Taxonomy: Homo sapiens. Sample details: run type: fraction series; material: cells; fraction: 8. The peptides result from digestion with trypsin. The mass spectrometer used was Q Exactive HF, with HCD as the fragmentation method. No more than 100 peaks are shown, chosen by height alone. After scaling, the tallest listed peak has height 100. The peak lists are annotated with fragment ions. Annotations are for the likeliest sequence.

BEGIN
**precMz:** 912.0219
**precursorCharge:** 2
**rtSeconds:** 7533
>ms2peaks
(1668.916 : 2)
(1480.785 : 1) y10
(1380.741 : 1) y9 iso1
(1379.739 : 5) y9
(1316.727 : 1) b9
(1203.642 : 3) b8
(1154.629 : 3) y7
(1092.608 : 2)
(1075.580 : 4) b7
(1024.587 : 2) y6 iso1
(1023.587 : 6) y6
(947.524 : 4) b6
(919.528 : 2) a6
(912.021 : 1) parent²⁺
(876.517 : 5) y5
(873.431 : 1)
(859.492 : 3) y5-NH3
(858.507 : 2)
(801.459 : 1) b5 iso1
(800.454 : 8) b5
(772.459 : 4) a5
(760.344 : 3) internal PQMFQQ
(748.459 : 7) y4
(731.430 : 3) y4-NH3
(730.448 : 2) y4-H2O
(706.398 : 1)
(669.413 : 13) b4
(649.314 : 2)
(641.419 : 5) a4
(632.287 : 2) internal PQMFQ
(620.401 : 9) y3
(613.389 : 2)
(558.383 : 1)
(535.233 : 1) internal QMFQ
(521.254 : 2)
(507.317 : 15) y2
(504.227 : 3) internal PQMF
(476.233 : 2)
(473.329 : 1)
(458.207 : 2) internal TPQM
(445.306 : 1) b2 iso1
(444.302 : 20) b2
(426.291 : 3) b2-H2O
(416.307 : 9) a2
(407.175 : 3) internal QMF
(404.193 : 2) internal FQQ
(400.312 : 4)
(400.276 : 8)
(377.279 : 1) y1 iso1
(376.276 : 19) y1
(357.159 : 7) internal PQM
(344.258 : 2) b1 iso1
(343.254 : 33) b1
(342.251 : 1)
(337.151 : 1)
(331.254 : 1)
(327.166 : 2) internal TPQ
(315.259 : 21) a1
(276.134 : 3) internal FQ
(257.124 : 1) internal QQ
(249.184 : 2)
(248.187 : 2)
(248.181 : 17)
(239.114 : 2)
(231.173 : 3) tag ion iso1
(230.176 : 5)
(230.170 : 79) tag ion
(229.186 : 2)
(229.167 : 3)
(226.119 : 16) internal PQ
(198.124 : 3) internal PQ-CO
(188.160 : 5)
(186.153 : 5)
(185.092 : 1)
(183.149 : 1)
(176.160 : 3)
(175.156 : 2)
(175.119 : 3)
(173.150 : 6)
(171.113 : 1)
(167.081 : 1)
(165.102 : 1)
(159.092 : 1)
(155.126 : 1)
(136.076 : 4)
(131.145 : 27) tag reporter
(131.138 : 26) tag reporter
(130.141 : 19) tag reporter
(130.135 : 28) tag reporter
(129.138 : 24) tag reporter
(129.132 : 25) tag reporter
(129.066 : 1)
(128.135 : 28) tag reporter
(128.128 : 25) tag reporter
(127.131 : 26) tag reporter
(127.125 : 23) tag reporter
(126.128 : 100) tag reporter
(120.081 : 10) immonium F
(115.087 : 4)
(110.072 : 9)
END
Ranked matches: {"(+229.16)-LTPQMFQQLMK(+229.16)": 0.99}
Modifications: a TMT 6/10/11-plex tag on the N-terminus and a TMT 6/10/11-plex tag on K11 | Formula: C77[13C]8H141N17[15N]2O20S2 | Monoisotopic mass: 1822.0251 Da | Precursor mass error: +2.3 ppm | Share of listed intensity explained: 86% | Protein match: Eukaryotic translation initiation factor 4 gamma 1 (EIF4G1, Q04637) | Residues: 771-781 | Observed mass: 1822.029 Da | Stretches of unproven order: P3-Q4